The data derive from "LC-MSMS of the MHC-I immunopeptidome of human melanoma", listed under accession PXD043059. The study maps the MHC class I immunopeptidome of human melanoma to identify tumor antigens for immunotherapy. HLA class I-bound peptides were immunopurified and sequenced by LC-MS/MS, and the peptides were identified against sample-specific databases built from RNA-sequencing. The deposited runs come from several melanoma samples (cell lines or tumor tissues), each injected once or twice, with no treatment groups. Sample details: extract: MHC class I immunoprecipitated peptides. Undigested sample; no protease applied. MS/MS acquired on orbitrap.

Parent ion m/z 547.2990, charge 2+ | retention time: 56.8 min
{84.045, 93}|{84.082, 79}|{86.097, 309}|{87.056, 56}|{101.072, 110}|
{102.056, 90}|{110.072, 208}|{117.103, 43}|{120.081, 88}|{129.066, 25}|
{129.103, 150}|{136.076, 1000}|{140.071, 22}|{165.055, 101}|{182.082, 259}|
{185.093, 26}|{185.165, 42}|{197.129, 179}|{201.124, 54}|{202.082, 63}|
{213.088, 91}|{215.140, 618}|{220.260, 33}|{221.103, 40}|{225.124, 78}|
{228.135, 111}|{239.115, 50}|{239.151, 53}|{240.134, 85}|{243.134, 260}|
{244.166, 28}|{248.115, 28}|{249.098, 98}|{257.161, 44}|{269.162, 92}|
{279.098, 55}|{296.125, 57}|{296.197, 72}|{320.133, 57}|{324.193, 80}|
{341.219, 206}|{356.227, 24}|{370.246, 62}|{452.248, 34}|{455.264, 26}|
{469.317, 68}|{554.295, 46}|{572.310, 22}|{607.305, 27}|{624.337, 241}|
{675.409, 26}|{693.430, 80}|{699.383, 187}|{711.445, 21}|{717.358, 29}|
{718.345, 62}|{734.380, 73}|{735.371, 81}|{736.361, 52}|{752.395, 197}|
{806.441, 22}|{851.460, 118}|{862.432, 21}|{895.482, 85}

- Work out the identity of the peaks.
  y1 182.082 | y2 296.125 | y5 624.337 | y6 752.395 | y7 851.460 | b2 243.134 | b6 711.445 | b6^2+ 356.227 | y2-NH3 279.098 | y5-NH3 607.305 | y6-H2O 734.380 | y6-NH3 735.371 | b2-H2O 225.124 | b3-H2O 324.193 | b4-H2O 452.248 | b6-H2O 693.430 | b8-NH3 895.482 | a1 102.056 | a2 215.140 | int LS 201.124 | int SN 202.082 | int VQ 228.135 | int QK 257.161 | int LVQ 341.219 | int QKL 370.246 | int LVQK 469.317 | E-H2O immonium 84.045 | K-NH3 immonium 84.082 | L/I immonium 86.097 | N immonium 87.056 | Q immonium 101.072 | Y immonium 136.076

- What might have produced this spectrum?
  1. ELVQKLSNY | confident, 99%

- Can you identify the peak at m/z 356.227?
  m/z 356.227 represents b6^2+, namely the first 6 residues (ELVQKL), charge 2+.

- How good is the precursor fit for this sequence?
  The theoretical value, m/z 547.2980, yields a relative error of +1.8 ppm.

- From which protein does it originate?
  Transport and Golgi organization protein 1 homolog (MIA3, Q5JRA6), residues 1229 to 1237.

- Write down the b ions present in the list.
  b2 and b6.